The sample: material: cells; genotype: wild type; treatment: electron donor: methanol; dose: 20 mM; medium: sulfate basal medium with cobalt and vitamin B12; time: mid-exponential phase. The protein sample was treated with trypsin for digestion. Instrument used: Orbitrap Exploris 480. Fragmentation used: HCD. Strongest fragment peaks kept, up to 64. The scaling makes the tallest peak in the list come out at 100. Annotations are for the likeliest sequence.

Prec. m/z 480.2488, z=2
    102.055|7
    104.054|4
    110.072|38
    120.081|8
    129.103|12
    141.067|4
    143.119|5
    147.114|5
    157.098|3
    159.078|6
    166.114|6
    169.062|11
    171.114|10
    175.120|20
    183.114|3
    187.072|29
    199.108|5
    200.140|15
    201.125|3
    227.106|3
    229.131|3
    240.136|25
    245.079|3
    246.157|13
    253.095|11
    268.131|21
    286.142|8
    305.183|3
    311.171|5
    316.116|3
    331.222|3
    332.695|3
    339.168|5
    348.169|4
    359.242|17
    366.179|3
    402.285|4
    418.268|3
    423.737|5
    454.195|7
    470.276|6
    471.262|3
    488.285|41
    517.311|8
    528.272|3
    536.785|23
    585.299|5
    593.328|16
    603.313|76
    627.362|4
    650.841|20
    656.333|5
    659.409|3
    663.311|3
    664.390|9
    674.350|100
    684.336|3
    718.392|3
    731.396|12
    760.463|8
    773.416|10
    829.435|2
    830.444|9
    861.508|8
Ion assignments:
102.055 a1
129.103 int GV-CO
143.119 int VA-CO
157.098 int GV
159.078 a2
169.062 b2-H2O
171.114 int VA
175.120 y1
187.072 b2
229.131 y2-NH3
245.079 int DE
246.157 y2
268.131 b3-H2O
286.142 b3
316.116 int ADE
339.168 b4-H2O
359.242 y3
454.195 b5-H2O
470.276 y4-H2O
471.262 y4-NH3
488.285 y4
585.299 y5-H2O
603.313 y5
656.333 y6-H2O
674.350 y6
773.416 y7
830.444 y8
Peptide candidates:
#1 EGVADELAR, very high, 99%
Chemical formula: C39H66N12O16 | Precursor mass error: +11.5 ppm | Explained intensity: 60% | Bond coverage: 8 of 8 | Source protein: Glycerol-3-phosphate dehydrogenase (C3Y92_12695, A0A4P6HLH1) | Measured neutral mass: 958.483 Da | Stretches of unproven order: none